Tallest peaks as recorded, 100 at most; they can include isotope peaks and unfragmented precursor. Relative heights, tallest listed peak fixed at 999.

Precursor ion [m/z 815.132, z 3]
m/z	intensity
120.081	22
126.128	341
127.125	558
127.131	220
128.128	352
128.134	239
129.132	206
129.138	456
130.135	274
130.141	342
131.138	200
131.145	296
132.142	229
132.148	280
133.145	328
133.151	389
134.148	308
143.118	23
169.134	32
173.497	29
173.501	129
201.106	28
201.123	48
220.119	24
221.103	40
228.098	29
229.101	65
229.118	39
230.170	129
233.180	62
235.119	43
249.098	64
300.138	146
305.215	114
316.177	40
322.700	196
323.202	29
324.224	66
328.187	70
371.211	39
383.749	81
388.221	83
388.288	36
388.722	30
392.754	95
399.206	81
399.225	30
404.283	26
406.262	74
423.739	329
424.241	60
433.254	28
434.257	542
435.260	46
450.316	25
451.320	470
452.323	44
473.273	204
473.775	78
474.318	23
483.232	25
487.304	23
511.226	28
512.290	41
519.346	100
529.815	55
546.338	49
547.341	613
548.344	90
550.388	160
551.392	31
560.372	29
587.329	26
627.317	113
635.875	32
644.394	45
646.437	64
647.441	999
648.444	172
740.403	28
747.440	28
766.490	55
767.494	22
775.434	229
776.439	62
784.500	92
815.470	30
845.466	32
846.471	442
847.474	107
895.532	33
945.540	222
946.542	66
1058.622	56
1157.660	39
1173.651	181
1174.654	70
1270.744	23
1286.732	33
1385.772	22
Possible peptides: {"(+304.21)-EIPMAVLDISSAQHPVK(+304.21)": "very strong"}
Mods: a TMTpro tag on the N-terminus and a TMTpro tag on K17; Molecular formula: C97[13C]14H185N23[15N]4O31S; Calculated mass: 2442.3802 Da; Organism: Rattus norvegicus; Measured neutral mass: 2442.374 Da
Ions assigned:
* 451.320 = y1 +K(+304.21)
* 550.388 = y2 +V
* 647.441 = y3 +P
* 324.224 = y3++
* 784.500 = y4 +H
* 392.754 = y4++
* 1157.660 = y8
* 1270.744 = y9 +I
* 635.875 = y9++
* 1385.772 = y10 +D
* 434.257 = b1 +(+304.21)-E
* 547.341 = b2 +I
* 644.394 = b3 +P
* 775.434 = b4 +M
* 846.471 = b5 +A
* 945.540 = b6 +V
* 1058.622 = b7 +L
* 1173.651 = b8 +D
* 1286.732 = b9 +I
* 766.490 = y4-H2O
* 895.532 = y5-NH3
* 406.262 = a1
* 519.346 = a2
* 747.440 = a4
* 201.106 = internal PM-CO
* 201.123 = internal IS
* 229.101 = internal PM
* 229.118 = internal LD
* 235.119 = internal HP
* 300.138 = internal PMA
* 328.187 = internal VLD
* 399.206 = internal PMAV
* 399.225 = internal AVLD
* 512.290 = internal PMAVL
* 627.317 = internal PMAVLD
* 305.215 = intact tag
* 126.128 = tag reporter
* 127.125 = tag reporter
* 127.131 = tag reporter
* 128.128 = tag reporter
* 128.134 = tag reporter
* 129.132 = tag reporter
* 129.138 = tag reporter
* 130.135 = tag reporter
* 130.141 = tag reporter
* 131.138 = tag reporter
* 131.145 = tag reporter
* 132.142 = tag reporter
* 132.148 = tag reporter
* 133.145 = tag reporter
* 133.151 = tag reporter
* 134.148 = tag reporter
* 435.260 = b1 isotope
* 452.323 = y1 isotope
* 548.344 = b2 isotope
* 551.392 = y2 isotope
* 648.444 = y3 isotope
* 767.494 = y4-H2O isotope
* 776.439 = b4 isotope
* 847.474 = b5 isotope
* 946.542 = b6 isotope
* 1174.654 = b8 isotope

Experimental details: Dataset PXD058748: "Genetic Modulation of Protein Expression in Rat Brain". The sample was obtained from Rattus norvegicus. Sample details: material: whole brain. The digest was prepared with trypsin. MS/MS on Orbitrap Fusion, fragmentation by HCD.